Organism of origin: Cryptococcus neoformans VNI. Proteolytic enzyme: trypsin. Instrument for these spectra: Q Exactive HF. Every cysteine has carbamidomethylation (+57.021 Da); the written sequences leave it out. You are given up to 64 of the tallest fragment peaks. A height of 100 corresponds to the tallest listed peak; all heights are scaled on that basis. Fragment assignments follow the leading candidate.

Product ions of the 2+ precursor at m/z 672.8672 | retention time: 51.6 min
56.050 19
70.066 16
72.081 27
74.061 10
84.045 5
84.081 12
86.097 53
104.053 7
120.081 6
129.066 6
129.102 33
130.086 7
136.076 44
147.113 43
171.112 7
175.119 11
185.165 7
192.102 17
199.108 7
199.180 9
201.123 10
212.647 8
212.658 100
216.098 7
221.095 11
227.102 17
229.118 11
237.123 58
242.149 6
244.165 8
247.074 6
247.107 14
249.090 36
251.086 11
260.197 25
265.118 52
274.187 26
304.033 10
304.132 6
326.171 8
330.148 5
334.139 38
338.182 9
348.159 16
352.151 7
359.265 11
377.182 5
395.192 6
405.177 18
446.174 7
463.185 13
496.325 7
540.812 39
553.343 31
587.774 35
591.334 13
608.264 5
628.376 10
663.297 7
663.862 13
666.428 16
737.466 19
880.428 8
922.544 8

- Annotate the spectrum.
  147.11: y1 +K, 260.20: y2 +L, 359.27: y3 +V, 496.33: y4 +H, 553.34: y5 +G, 666.43: y6 +L, 737.47: y7 +A, 922.54: y9 +GQ, 540.81: y11(2+) +SA, 591.33: y12(2+) +T, 265.12: b2 +YT, 352.15: b3 +S, 608.26: b6 +AGQ, 129.10: y1-18, 130.09: y1-17, 247.11: b2-18, 334.14: b3-18, 405.18: b4-18, 237.12: a2, 663.86: precursor-18(2+), 129.07: internal-AG, 171.11: internal-LG, 216.10: internal-SAG, 242.15: internal-ALG, 72.08: immonium V, 74.06: immonium T, 84.05: immonium Q-17, 84.08: immonium K-17, 86.10: immonium L/I, 136.08: immonium Y

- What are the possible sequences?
  YTSAGQALGHVLK
Confidence: near certain

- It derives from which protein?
  DNA-binding protein (CNAG_00935, J9VRE8), residues 33 to 45.

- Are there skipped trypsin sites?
  No.